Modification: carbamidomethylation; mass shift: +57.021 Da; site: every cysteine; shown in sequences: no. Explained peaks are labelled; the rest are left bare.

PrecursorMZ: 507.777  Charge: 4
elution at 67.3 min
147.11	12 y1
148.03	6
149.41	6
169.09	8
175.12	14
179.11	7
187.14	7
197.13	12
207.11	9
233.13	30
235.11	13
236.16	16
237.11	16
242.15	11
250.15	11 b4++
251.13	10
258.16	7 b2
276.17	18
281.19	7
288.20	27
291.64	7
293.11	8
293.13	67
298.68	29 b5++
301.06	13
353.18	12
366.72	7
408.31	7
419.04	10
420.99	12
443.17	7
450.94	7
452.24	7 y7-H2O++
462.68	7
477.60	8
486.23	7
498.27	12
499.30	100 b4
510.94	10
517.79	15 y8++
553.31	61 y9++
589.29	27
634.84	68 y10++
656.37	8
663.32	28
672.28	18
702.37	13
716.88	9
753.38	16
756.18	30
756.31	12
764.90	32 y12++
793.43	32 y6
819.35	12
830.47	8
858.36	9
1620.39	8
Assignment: TRIQPYYALQHSFFKK isolated at M+1 (high, 90%)
Calculated mass: 2026.0789 Da | Cleavages seen: 8 of 15 | Species: Homo sapiens | Order taken from the database: T1-R2, I3-Q4, L9-Q10, H11-K15

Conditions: The sample derives from Homo sapiens. The protease here was trypsin. Frag. method: HCD.